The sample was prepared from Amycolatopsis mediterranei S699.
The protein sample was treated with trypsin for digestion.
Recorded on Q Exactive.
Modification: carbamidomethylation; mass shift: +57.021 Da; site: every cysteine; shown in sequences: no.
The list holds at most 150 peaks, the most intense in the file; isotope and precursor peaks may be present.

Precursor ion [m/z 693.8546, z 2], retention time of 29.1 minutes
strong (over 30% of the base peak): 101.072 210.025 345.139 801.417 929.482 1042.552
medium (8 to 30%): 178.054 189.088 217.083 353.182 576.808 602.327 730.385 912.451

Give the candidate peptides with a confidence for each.
SEQLQAQQGELR (very high)

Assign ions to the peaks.
- 101.07: immonium Q
- 189.09: a2+
- 217.08: b2+
- 345.14: b3+
- 576.81: y10-H2O++
- 602.33: y5+
- 730.39: y6+
- 801.42: y7+
- 912.45: y8-NH3+
- 929.48: y8+
- 1042.55: y9+

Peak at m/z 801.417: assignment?
m/z 801.417 is identified as y7+, representing the last 7 residues (AQQGELR), charge 1+.

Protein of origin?
Circadian input-output histidine kinase CikA (RAM_34820, A0A9R0P368), residues 1078 to 1089.

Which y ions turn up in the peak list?
y5, y6, y7, y8 and y9.

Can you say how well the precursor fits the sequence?
m/z (calc) = 693.8522; error = +3.4 ppm.